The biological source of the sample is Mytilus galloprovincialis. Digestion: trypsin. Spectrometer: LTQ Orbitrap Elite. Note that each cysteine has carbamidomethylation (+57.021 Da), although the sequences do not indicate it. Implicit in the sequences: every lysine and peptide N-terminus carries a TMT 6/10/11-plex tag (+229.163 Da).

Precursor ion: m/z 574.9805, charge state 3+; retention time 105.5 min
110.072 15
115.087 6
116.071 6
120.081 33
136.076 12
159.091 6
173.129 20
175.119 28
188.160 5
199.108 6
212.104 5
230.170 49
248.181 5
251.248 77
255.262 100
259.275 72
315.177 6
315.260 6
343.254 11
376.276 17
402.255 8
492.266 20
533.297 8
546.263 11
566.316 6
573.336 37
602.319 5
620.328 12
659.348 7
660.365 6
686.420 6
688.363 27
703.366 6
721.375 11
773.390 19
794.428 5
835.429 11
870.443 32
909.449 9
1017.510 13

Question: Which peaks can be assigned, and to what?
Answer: y1 (175.119), y5 (573.336), y6 (686.420), b2 (402.255), b3 (533.297), b4 (620.328), b5 (721.375), b7 (909.449), b4-H2O (602.319), b5-H2O (703.366), whole tag (230.170)

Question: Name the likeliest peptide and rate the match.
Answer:
1) ATMSTTSQLPTISR (99%)

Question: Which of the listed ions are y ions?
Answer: y1, y5 and y6.